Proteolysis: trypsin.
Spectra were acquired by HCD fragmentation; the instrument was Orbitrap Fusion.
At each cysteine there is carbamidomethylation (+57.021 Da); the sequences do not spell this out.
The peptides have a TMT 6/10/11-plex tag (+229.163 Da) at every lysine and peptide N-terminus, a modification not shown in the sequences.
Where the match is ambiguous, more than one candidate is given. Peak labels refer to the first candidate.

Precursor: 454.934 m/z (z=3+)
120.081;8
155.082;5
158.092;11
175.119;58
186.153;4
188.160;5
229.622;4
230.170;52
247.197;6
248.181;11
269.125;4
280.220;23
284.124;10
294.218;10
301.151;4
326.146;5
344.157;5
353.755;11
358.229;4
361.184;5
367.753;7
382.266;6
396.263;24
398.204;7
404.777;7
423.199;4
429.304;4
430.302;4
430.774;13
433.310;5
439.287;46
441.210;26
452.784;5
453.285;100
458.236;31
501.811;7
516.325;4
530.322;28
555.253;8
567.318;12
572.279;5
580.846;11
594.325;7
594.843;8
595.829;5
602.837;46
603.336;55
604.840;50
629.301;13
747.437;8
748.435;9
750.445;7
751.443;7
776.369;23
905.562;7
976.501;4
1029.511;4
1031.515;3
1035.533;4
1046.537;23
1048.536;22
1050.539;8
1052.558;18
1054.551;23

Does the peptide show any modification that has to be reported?
No modifications to list.

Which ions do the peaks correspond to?
175.119 → y1
361.184 → y3
458.236 → y4
229.622 → y4²⁺
572.279 → y5
629.301 → y6
776.369 → y7
294.218 → b1²⁺
367.753 → b2²⁺
396.263 → b3²⁺
905.562 → b4
453.285 → b4²⁺
501.811 → b5²⁺
530.322 → b6²⁺
594.843 → b7²⁺
158.092 → y1-NH3
344.157 → y3-NH3
441.210 → y4-NH3
555.253 → y5-NH3
155.082 → internal PG
269.125 → internal GNP
284.124 → internal PGE
326.146 → internal GNPG
120.081 → imm(F)
230.170 → cleaved tag

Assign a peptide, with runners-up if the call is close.
KFGNPGER [99%]

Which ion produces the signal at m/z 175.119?
What appears at m/z 175.119 is y1, namely the last residue (R), charge 1+.